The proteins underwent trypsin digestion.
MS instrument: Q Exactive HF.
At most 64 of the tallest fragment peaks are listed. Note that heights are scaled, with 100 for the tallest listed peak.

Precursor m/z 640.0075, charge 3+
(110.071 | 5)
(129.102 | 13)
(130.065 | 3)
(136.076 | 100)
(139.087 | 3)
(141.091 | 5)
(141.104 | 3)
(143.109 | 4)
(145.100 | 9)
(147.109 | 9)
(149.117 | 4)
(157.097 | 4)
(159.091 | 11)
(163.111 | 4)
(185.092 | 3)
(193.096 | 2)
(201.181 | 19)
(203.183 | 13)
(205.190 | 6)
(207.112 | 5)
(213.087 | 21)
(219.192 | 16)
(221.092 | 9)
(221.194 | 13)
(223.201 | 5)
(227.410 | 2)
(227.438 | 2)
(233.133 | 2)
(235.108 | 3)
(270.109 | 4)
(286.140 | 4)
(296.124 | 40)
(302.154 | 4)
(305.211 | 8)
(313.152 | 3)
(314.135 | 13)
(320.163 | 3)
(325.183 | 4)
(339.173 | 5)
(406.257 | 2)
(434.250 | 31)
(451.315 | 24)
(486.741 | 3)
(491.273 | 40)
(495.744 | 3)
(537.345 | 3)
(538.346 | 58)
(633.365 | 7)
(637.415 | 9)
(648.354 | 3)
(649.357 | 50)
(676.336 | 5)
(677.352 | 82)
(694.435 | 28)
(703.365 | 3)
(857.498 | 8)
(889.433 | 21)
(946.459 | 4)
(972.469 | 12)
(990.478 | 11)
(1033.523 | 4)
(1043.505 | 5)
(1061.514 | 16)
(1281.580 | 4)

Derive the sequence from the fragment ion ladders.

The precursor, m/z 640.0075 with charge state 3+, has neutral mass 1917.001 Da.

y ladder (C-terminus first), start = water + proton (19.018):
y1 451.315: +432.297 = K(+304.21)
y2 538.346: +87.031 = S
y3 637.415: +99.069 = V
y4 694.435: +57.020 = G
y5 857.498: +163.063 = Y
Last y ion to whole peptide (MH+): 1060.51 = an unread stretch

The b ladder begins at 1.007 (a proton) and is read from the N-terminus:
b1 434.250: +433.243 = E with the terminal +304.21
b2 491.273: +57.023 = G
b3 677.352: +186.079 = W
b5 889.433: +212.081 = a gap that could be D + P
b6 990.478: +101.045 = T
b7 1061.514: +71.036 = A

Sequence with mass gaps: (itraq8)-EGW(212.081 Da)TAYGVSK(itraq8).

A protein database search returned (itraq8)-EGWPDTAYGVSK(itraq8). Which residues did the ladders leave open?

212.081 = PD (calculated 212.080)
Whole peptide: calculated 1917.009 Da, measured 1917.001.

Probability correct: 0.99
Matched peaks: 451.315 [y1]; 538.346 [y2]; 637.415 [y3]; 694.435 [y4]; 857.498 [y5]; 434.250 [b1]; 491.273 [b2]; 677.352 [b3]; 889.433 [b5]; 990.478 [b6]; 1061.514 [b7]; 972.469 [b6-H2O]; 1043.505 [b7-H2O]; 406.257 [a1]; 649.357 [a3]; 1033.523 [a7]; 129.102 [int GV-CO]; 157.097 [int GV]; 185.092 [int PD-CO]; 193.096 [int YG-CO]; 207.112 [int AY-CO]; 213.087 [int PD]; 221.092 [int YG]; 235.108 [int AY]; 296.124 [int PDT-H2O]; 314.135 [int PDT]; 136.076 [imm(Y)]; 159.091 [imm(W)]; 305.211 [tag ion]